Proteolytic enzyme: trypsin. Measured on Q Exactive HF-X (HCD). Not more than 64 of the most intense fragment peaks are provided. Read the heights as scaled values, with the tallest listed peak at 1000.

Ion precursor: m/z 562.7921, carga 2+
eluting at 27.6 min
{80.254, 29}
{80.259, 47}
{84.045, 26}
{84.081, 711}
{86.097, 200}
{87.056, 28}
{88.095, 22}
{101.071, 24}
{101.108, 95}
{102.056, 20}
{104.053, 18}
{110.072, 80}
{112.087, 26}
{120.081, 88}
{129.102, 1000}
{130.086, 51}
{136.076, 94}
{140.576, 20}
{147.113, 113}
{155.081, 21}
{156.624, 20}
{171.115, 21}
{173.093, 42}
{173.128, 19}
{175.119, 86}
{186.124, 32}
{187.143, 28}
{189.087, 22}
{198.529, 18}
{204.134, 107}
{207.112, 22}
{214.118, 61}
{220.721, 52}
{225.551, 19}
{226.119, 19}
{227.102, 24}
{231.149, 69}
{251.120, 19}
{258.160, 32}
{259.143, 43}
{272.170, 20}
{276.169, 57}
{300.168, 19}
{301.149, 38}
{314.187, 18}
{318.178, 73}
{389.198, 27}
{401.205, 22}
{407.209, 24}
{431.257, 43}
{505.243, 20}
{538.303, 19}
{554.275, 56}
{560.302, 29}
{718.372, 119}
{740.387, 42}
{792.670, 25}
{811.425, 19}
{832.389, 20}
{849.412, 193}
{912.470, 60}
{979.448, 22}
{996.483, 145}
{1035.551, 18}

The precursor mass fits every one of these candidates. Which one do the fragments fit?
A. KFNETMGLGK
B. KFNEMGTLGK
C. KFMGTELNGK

Option C: KFMGTELNGK. Matched b and y fragment ions: 5 for A, 5 for B and 10 for C.

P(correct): 99%
Annotation:
imm. E-H2O: 84.045
imm. K-NH3: 84.081
imm. L/I: 86.097
imm. N: 87.056
a1: 101.108
imm. E: 102.056
imm. M: 104.053
imm. F: 120.081
y1-H2O: 129.102
y1-NH3: 130.086
y1: 147.113
y2-H2O: 186.124
y2: 204.134
b2-H2O: 258.160
b2-NH3: 259.143
b2: 276.169
y3-H2O: 300.168
y3-NH3: 301.149
y3: 318.178
b3-H2O: 389.198
GTEL internal: 401.205
b3: 407.209
y4: 431.257
p-NH3++: 554.275
y5: 560.302
y7: 718.372
y8-NH3: 832.389
y8: 849.412
y9-NH3: 979.448
y9: 996.483